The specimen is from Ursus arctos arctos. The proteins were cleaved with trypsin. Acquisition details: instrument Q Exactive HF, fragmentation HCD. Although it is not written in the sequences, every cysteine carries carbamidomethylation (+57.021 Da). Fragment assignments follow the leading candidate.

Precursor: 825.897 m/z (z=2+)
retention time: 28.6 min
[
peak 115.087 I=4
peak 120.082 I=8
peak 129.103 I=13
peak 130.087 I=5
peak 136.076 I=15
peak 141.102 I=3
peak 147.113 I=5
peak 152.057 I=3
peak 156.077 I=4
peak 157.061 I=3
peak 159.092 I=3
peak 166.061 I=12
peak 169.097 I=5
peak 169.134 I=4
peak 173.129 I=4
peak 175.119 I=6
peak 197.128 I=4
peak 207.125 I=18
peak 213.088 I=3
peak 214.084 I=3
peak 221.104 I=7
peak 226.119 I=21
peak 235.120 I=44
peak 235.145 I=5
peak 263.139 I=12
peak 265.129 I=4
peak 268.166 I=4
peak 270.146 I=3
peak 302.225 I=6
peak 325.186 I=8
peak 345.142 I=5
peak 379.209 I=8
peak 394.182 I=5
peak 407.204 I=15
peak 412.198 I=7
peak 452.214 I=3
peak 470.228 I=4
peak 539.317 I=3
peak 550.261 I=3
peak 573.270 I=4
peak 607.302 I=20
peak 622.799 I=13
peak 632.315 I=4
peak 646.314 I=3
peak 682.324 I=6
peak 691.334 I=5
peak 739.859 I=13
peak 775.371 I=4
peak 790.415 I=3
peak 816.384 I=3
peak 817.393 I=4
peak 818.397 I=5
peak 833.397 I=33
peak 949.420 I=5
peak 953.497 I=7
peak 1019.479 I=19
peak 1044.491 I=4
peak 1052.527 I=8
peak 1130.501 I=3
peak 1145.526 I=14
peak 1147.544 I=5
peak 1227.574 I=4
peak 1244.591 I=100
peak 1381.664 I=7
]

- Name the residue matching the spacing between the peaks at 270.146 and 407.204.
  A gap of 137.058 fits histidine (H), residue mass 137.059.

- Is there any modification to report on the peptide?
  None.

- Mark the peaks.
  175.119 -> y1, 379.209 -> y3, 607.302 -> y5, 833.397 -> y7, 1019.479 -> y8, 1147.544 -> y9, 1244.591 -> y10, 622.799 -> y10^2, 1381.664 -> y11, 691.334 -> y11^2, 739.859 -> y12^2, 775.371 -> y13^2, 270.146 -> b3, 407.204 -> b4, 632.315 -> b6, 818.397 -> b7, 1044.491 -> b9, 1130.501 -> y9-NH3, 1227.574 -> y10-NH3, 682.324 -> y11-H2O^2, 817.393 -> precursor-NH3^2, 141.102 -> internal AP-CO, 169.097 -> internal AP, 207.125 -> internal PH-CO, 226.119 -> internal PQ, 235.120 -> internal PH, 412.198 -> internal PQW, 646.314 -> internal PHPQW, 120.082 -> immonium F, 159.092 -> immonium W

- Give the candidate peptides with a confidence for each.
  TAPHPQWPEPMFGR (almost certain, 99%)

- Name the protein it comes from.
  Complement C1s subcomponent (MASP2, A0A8M1H1R2, Ursus maritimus), residues 59 to 72.

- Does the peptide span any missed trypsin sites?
  It has none.